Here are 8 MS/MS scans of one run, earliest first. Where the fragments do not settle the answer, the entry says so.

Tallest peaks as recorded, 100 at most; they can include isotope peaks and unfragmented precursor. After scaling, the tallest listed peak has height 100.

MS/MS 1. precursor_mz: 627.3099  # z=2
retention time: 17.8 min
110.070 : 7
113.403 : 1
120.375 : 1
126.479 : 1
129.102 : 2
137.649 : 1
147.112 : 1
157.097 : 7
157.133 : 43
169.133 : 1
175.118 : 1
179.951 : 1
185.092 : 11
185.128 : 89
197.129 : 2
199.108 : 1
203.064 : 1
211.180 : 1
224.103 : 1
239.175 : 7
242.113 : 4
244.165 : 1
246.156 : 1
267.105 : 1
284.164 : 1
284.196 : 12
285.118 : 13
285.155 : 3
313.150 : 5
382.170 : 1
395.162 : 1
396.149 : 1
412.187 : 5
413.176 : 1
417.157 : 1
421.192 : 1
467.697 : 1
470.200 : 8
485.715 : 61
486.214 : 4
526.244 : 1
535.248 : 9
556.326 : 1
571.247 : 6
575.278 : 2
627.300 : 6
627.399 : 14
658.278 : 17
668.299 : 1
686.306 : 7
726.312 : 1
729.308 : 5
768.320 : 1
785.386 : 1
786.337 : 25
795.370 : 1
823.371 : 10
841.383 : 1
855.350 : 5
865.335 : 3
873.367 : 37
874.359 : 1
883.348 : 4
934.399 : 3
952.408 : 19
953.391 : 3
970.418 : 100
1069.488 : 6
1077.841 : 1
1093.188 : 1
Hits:
1) AIVPSGASTGQHE, 0.99
What each peak is:
110.070	imm. H
157.097	internal PS-CO
157.133	a2
169.133	internal VP-CO
185.092	internal PS
185.128	b2
197.129	internal VP
224.103	internal PSG-H2O
242.113	internal PSG
267.105	y2-H2O
284.196	b3
285.118	y2
313.150	internal PSGA
396.149	y3-NH3
413.176	y3
470.200	y4
485.715	y10^2
486.214	y10^2 13C
526.244	y11-H2O^2
535.248	y11^2
571.247	y5
658.278	y6
729.308	y7
768.320	y8-H2O
786.337	y8
855.350	y9-H2O
873.367	y9
952.408	y10-H2O
953.391	y10-NH3
970.418	y10
1069.488	y11

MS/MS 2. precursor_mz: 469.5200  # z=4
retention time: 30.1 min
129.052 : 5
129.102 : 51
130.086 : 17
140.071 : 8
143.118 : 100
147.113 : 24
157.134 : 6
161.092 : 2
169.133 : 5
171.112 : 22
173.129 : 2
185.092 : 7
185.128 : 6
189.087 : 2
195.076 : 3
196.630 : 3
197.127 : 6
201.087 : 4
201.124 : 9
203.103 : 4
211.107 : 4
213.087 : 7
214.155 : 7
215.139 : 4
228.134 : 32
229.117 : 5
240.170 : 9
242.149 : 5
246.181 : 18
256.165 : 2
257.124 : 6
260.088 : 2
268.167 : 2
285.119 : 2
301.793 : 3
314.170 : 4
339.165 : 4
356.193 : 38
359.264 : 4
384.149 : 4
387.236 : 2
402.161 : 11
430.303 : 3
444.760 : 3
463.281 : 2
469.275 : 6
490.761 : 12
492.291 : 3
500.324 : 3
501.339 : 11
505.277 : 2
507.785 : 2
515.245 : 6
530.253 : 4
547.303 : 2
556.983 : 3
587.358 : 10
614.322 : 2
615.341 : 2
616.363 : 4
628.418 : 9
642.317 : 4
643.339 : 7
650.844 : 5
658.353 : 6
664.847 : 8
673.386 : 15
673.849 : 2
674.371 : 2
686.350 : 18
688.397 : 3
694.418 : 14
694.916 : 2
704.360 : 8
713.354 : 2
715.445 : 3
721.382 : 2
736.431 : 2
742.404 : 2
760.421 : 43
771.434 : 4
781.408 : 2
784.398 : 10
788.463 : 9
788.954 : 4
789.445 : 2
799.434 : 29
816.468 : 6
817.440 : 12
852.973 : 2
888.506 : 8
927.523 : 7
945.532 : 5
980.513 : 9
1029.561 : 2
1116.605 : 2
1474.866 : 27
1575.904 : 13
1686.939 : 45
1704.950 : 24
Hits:
1) AVETSPK(+14.02)FIKSGDAAIVK, 0.80
What each peak is:
129.102	y1-H2O
130.086	y1-NH3
143.118	a2
147.113	y1
157.134	internal AI-CO
161.092	internal TS-CO
171.112	b2
185.092	internal SP
185.128	internal AI
189.087	internal TS
201.124	internal VE-CO
211.107	internal VE-H2O
229.117	internal VE
240.170	internal PK(+14.02)
246.181	y2
256.165	internal AAI
260.088	internal SGD
359.264	y3
387.236	internal PK(+14.02)F
430.303	y4
444.760	y9^2
463.281	y13^3
492.291	y14^3
500.324	internal PK(+14.02)FI
501.339	y5
616.363	y6
628.418	internal PK(+14.02)FIK
673.386	y7
694.418	y13^2
694.916	y13^2 13C
715.445	internal PK(+14.02)FIKS
742.404	y8-H2O
760.421	y8
788.463	y15^2
852.973	y16^2
888.506	y9
1474.866	y14
1575.904	y15
1686.939	y16-H2O
1704.950	y16

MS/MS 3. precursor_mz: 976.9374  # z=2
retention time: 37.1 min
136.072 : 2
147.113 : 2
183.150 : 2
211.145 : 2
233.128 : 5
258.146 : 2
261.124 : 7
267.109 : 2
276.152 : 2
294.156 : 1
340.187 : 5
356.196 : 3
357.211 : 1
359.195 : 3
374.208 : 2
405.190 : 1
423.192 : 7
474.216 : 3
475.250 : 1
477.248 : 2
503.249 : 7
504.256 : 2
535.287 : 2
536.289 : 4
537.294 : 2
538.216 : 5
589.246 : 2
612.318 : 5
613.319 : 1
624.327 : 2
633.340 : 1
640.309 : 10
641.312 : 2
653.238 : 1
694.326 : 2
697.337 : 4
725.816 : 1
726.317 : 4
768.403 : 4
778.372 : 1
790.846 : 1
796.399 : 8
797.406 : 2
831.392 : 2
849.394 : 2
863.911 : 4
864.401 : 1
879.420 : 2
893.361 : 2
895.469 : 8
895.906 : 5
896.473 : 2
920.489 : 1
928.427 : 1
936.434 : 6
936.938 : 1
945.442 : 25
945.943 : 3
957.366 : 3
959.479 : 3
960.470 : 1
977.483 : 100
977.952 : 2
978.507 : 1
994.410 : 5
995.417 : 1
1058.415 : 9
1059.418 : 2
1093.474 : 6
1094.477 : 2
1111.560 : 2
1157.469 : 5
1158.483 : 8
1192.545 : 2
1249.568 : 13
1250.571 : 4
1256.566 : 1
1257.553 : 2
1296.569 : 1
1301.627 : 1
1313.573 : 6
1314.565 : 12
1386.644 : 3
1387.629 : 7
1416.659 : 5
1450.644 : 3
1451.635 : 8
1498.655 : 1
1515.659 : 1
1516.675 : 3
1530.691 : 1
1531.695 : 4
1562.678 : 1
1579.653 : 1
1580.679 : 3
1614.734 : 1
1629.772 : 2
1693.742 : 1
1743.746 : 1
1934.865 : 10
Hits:
1) YPIEHGVVTNW(+3.99)DDM(+15.99)EK, 0.90
What each peak is:
147.113	y1
233.128	a2
258.146	y2-H2O
261.124	b2
276.152	y2
294.156	internal HGV
340.187	internal PIE
356.196	b3-H2O
357.211	internal GVVT
359.195	y3-CH4SO
374.208	b3
423.192	y3
477.248	internal PIEH
503.249	b4
504.256	b4 13C
538.216	y4
589.246	y5-CH4SO
612.318	a5
613.319	a5 13C
633.340	internal PIEHGV
640.309	b5
641.312	b5 13C
653.238	y5
697.337	b6
725.816	y12^2
768.403	a7
796.399	b7
797.406	b7 13C
893.361	y7-CH4SO
895.469	b8
896.473	b8 13C
957.366	y7
994.410	y8-CH4SO
995.417	y8-CH4SO 13C
1058.415	y8
1059.418	y8 13C
1093.474	y9-CH4SO
1094.477	y9-CH4SO 13C
1157.469	y9
1192.545	y10-CH4SO
1249.568	y11-CH4SO
1250.571	y11-CH4SO 13C
1256.566	y10
1313.573	y11
1450.644	y12
1530.691	b13
1579.653	y13

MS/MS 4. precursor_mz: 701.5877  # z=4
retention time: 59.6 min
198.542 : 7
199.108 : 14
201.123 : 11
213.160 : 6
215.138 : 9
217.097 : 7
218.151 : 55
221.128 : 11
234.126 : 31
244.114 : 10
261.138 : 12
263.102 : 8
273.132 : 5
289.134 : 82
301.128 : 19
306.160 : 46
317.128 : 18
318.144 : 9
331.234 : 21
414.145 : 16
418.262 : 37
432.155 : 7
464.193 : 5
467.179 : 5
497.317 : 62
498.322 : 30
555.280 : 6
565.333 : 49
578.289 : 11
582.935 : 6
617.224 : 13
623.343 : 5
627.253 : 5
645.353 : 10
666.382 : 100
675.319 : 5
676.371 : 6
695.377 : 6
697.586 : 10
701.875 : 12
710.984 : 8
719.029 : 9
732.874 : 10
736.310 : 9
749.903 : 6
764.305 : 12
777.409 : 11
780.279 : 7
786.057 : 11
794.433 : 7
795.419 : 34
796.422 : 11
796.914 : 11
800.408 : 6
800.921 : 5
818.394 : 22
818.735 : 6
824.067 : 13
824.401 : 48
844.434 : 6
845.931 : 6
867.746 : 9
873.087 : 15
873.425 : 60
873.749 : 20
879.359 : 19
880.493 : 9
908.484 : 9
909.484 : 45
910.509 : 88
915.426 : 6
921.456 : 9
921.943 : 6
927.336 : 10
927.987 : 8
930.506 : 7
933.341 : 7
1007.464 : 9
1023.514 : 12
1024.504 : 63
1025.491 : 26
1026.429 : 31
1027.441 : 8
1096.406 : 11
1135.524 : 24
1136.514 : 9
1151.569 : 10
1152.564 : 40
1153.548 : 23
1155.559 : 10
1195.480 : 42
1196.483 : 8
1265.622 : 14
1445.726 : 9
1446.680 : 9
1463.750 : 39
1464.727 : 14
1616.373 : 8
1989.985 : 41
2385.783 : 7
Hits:
1) WFDSNYHYVKPTLQDNQ(+0.98)TFSLAK, 0.55
2) WFDSNYHYVKPTLQDN(+0.98)QTFSLAK, 0.25
3) WFDSNYHYVKPTLQ(+0.98)DNQTFSLAK, 0.15
What each peak is under the best match:
199.108	internal PT
201.123	y2-NH3
215.138	internal TL
218.151	y2
263.102	internal FD
301.128	internal YH
306.160	a2
331.234	y3
418.262	y4
464.193	internal YHY
467.179	b7-NH3^2
555.280	internal PTLQD
565.333	y5
666.382	y6
675.319	y12-NH3^2
777.409	y7-H2O
795.419	y7
796.422	y7 13C
824.067	y21^3
873.087	y22^3
909.484	y8
933.341	b7-NH3
1007.464	y9-NH3
1024.504	y9
1096.406	b8-NH3
1135.524	y10-NH3
1152.564	y10
1195.480	b9-NH3
1196.483	b9-NH3 13C
1265.622	y11
1445.726	y13-H2O
1463.750	y13

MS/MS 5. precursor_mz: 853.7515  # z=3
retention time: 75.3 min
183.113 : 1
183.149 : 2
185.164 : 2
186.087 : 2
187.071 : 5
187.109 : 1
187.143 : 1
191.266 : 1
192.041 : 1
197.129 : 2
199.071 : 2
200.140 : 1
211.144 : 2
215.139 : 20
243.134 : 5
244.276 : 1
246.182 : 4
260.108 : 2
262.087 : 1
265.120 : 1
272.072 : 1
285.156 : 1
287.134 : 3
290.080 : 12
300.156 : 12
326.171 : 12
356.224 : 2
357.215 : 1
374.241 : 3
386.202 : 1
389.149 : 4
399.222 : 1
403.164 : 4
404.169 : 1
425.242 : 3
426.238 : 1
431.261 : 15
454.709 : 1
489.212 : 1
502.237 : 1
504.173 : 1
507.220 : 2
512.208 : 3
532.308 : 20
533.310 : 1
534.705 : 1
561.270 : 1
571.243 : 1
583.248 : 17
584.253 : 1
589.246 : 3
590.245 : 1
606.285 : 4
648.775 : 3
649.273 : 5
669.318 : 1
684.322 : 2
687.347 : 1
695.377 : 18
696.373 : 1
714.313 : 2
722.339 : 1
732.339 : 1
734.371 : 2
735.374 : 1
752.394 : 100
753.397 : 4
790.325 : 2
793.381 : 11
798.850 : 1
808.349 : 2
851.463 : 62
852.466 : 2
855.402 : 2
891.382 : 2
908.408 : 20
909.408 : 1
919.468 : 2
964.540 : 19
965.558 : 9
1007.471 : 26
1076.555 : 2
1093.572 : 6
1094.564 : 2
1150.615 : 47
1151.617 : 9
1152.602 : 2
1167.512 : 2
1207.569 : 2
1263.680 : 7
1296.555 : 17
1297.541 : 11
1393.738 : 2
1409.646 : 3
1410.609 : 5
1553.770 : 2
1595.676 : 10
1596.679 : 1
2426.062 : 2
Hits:
1) AKGD(-18.01)NDPLDVC(+57.02)EIGELVGYTGQVK, 0.45
2) AKGDND(-18.01)PLDVC(+57.02)EIGELVGYTGQVK, 0.45
What each peak is under the best match:
183.113	b2-NH3
183.149	internal PL-CO
186.087	internal GQ
187.071	internal GE
200.140	b2
211.144	internal PL
215.139	internal EI-CO
243.134	internal EI
246.182	y2
260.108	internal VC(+57.02)
262.087	internal C(+57.02)E-CO
265.120	internal YT
272.072	internal C(+57.02)E-H2O
285.156	internal GQV
287.134	internal TGQ
290.080	internal C(+57.02)E
300.156	internal EIG
326.171	internal DPL
357.215	y3-NH3
374.241	y3
386.202	internal TGQV
389.149	internal VC(+57.02)E
399.222	internal GELV
403.164	internal C(+57.02)EI
404.169	internal C(+57.02)EI 13C
425.242	internal PLDV
426.238	y8^2
431.261	y4
454.709	b9^2
502.237	internal VC(+57.02)EI
504.173	internal DVC(+57.02)E
532.308	y5
533.310	y5 13C
583.248	b6
584.253	b6 13C
648.775	b12^2
695.377	y6
714.313	internal PLDVC(+57.02)E
734.371	y7-H2O
735.374	y7-H2O 13C
752.394	y7
753.397	y7 13C
793.381	b8
851.463	y8
852.466	y8 13C
891.382	b9-NH3
908.408	b9
909.408	b9 13C
964.540	y9
1007.471	b10
1076.555	y10-NH3
1093.572	y10
1150.615	y11
1151.617	y11 13C
1167.512	b11
1263.680	y12
1296.555	b12
1409.646	b13
1595.676	b15
1596.679	b15 13C

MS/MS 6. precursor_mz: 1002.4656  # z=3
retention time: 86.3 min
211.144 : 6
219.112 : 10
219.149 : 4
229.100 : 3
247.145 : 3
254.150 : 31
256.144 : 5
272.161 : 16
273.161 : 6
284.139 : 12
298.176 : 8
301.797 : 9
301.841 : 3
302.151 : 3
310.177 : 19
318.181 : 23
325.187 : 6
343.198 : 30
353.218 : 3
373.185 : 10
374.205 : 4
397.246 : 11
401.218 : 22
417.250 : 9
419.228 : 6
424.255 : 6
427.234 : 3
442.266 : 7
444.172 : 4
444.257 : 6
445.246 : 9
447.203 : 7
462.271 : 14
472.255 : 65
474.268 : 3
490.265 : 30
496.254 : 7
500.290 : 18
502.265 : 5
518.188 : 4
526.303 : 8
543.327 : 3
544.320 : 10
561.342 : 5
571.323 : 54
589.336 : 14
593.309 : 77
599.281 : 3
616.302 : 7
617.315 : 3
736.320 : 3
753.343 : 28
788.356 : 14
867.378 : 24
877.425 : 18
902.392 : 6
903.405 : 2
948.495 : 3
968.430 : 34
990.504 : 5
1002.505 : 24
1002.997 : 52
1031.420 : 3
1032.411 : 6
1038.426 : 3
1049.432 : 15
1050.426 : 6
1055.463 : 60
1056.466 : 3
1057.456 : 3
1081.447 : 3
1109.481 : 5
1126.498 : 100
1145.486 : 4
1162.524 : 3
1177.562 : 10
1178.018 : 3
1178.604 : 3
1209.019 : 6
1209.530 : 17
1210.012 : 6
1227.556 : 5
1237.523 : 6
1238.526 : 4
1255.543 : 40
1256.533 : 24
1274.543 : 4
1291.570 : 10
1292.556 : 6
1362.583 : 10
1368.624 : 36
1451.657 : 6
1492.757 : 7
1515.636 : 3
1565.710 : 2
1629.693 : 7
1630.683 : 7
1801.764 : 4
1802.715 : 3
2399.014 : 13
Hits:
1) ATVAFVPISGFNGDNM(+15.99)LEASTNC(+57.02)PWYK, 0.99
What each peak is:
211.144	internal PI
219.112	internal AF
219.149	internal FV-CO
247.145	internal FV
254.150	b3-H2O
256.144	internal PW-CO
272.161	b3
273.161	b3 13C
284.139	internal PW
298.176	internal PIS
310.177	y2
318.181	internal VAF
325.187	b4-H2O
343.198	b4
397.246	internal VPIS
417.250	internal VAFV
419.228	internal TVAF
444.172	internal C(+57.02)PW
447.203	internal PWY
462.271	a5
472.255	b5-H2O
490.265	b5
496.254	y3
502.265	internal PISGF
561.342	a6
571.323	b6-H2O
589.336	b6
593.309	y4
736.320	y5-NH3
753.343	y5
867.378	y6
968.430	y7
1038.426	y8-NH3
1055.463	y8
1056.466	y8 13C
1109.481	y9-NH3
1126.498	y9
1209.019	y21^2
1237.523	y10-H2O
1238.526	y10-H2O 13C
1255.543	y10
1368.624	y11
1451.657	y12-CH4SO
1565.710	y13-CH4SO
1629.693	y13
1801.764	y15

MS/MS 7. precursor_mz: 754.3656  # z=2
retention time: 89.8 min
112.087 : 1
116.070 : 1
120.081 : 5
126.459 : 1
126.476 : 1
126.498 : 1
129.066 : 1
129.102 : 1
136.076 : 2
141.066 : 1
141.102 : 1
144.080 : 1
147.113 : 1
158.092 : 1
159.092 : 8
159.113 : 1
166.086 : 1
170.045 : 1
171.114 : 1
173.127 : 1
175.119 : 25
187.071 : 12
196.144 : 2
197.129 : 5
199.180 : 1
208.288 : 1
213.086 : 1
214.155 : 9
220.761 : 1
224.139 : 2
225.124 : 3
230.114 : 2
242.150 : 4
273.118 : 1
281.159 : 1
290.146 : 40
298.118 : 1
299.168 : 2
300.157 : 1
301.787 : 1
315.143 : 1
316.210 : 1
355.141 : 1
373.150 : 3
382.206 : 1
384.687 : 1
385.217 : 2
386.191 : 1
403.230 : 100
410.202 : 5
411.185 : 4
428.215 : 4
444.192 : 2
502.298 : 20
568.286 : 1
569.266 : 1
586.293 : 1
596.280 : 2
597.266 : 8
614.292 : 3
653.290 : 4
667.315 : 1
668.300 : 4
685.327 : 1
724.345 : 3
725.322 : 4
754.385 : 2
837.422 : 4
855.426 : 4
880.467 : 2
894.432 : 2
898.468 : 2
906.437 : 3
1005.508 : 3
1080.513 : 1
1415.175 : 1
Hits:
1) QLGEWAGLC(+47.98)VLDR, 0.90
What each peak is:
112.087	imm. R-NH3
129.066	internal AG
158.092	y1-NH3
159.092	imm. W
171.114	internal LG
175.119	y1
187.071	internal GE
214.155	a2
224.139	b2-H2O
225.124	b2-NH3
242.150	b2
273.118	y2-NH3
281.159	b3-H2O
290.146	y2
299.168	b3
300.157	internal LGE
315.143	internal WAG
355.141	internal GEW-H2O
373.150	internal GEW
385.217	y3-H2O
403.230	y3
410.202	b4-H2O
411.185	b4-NH3
428.215	b4
502.298	y4
596.280	b5-H2O
597.266	b5-NH3
614.292	b5
653.290	y5
667.315	b6-H2O
668.300	b6-NH3
685.327	b6
724.345	b7-H2O
725.322	b7-NH3
837.422	b8-H2O
894.432	y8
1080.513	y9

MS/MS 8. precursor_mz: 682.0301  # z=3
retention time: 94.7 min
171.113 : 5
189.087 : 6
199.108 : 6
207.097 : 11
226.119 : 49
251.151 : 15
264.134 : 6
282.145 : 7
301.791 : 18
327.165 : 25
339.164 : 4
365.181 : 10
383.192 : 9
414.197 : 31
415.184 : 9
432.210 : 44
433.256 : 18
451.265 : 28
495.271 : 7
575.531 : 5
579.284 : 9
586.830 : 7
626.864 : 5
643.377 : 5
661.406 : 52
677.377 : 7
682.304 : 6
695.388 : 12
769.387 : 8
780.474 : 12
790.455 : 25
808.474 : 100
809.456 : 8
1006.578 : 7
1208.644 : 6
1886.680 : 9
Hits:
1) HLSLPLFPTTTIGSFPQTS, 0.99
What each peak is:
171.113	internal IG
189.087	y2-H2O
199.108	internal PT
207.097	y2
226.119	internal PQ
251.151	b2
327.165	internal PQT
414.197	y4-H2O
415.184	y4-NH3
432.210	y4
433.256	b4-H2O
451.265	b4
579.284	y5
661.406	b6
780.474	a7
790.455	b7-H2O
808.474	b7
1006.578	b9
1208.644	b11

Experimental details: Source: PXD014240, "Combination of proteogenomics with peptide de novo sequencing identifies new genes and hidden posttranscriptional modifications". The sample originates from Sordaria macrospora. Sample details: strain: R19027 (wild type); genotype: wild type; genome: PRJNA391581; material: mycelium; time: 7 days; medium: BMM liquid medium; method: trypsin digestion, pH 8. Peptides were produced with trypsin as the protease.